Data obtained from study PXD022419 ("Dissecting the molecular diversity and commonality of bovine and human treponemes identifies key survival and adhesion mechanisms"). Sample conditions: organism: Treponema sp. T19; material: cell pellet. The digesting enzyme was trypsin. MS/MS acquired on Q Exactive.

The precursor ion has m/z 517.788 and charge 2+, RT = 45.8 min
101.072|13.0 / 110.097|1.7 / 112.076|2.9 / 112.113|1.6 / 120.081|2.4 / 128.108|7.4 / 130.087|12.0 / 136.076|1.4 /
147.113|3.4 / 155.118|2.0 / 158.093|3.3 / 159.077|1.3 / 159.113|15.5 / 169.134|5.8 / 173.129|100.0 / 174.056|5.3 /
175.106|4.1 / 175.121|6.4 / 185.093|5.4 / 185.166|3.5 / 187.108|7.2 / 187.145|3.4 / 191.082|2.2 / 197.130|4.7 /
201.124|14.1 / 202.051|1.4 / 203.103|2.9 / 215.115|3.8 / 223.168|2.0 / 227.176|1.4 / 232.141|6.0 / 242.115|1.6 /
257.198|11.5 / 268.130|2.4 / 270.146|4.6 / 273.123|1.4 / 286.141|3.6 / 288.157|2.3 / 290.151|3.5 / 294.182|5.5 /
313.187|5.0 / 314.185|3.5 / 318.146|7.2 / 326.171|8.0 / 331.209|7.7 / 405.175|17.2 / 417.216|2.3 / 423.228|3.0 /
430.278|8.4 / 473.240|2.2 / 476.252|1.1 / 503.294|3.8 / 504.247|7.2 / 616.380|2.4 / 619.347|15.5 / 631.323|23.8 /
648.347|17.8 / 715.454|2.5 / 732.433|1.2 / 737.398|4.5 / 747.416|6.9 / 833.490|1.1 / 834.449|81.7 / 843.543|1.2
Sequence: TVSVW(diox)VVGR
Probability correct: 90%
Theoretical neutral mass: 1033.5556 Da | Share of listed intensity explained: 68% | Cleavages seen: 7 of 8 | Stretches of unproven order: T1-V2
What each peak is:
175.121 → y1
232.141 → y2
331.209 → y3
430.278 → y4
648.347 → y5
747.416 → y6
834.449 → y7
201.124 → b2
288.157 → b3
158.093 → y1-NH3
215.115 → y2-NH3
314.185 → y3-NH3
631.323 → y5-NH3
270.146 → b3-H2O
173.129 → a2
159.113 → int VS-CO
187.108 → int VS
290.151 → int VW(diox)-CO
318.146 → int VW(diox)
405.175 → int SVW(diox)
417.216 → int VW(diox)V
504.247 → int VSVW(diox)